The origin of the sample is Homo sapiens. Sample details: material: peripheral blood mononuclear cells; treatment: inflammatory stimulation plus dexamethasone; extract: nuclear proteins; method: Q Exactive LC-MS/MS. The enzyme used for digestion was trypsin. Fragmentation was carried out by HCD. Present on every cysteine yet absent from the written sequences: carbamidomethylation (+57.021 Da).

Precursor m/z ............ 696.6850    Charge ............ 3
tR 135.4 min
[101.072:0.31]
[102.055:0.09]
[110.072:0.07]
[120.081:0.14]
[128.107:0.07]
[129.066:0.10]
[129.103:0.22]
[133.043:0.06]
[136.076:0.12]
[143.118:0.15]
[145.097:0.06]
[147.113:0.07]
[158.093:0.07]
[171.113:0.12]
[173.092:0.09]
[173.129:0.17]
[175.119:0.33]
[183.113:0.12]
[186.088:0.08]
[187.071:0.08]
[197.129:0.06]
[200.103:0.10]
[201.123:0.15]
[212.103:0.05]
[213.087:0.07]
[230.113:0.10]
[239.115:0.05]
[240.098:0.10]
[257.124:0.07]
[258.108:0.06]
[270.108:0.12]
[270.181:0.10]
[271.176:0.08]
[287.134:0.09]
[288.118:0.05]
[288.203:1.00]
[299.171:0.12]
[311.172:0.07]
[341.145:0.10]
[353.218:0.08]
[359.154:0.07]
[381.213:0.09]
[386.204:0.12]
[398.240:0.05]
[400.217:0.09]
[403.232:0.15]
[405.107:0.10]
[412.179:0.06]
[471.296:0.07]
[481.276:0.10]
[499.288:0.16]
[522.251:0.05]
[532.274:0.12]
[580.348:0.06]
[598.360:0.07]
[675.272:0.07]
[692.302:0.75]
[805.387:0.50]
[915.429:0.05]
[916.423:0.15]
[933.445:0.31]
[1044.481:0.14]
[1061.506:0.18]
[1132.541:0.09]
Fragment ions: 175.119: y(1) | 288.203: y(2) | 403.232: y(3) | 532.274: y(4) | 692.302: y(5) | 805.387: y(6) | 933.445: y(7) | 1061.506: y(8) | 1132.541: y(9) | 201.123: b(2) | 386.204: b(4) | 499.288: b(5) | 598.360: b(6) | 158.093: y(1)-NH3 | 271.176: y(2)-NH3 | 675.272: y(5)-NH3 | 915.429: y(7)-H2O | 916.423: y(7)-NH3 | 1044.481: y(8)-NH3 | 522.251: y(8)-H2O^2 | 183.113: b(2)-H2O | 311.172: b(3)-H2O | 481.276: b(5)-H2O | 580.348: b(6)-H2O | 173.129: a(2) | 471.296: a(5) | 129.066: AG internal | 143.118: GL-CO internal | 145.097: TA-CO internal | 171.113: GL internal | 173.092: TA internal | 186.088: QG internal | 187.071: GE internal | 200.103: AQ internal | 212.103: TQ-H2O internal | 230.113: TQ internal | 240.098: AGE-H2O internal | 257.124: QQ internal | 258.108: AGE internal | 270.108: GET-H2O internal | 270.181: GLV internal | 287.134: TQG internal | 288.118: GET internal | 299.171: QGL internal | 359.154: AGET internal | 398.240: QGLV internal | 400.217: TQGL internal | 405.107: CED internal | 101.072: immonium Q | 102.055: immonium E | 133.043: immonium C(cam)
Match: VTQGLVAGETAQQICEDLR, 99%
Modified residues: only the fixed ones
Theoretical neutral mass: 2087.0317 Da
Share of listed intensity explained: 86%
Protein match: Granulysin (GNLY, P22749)
Residues: 118-136
Species: Homo sapiens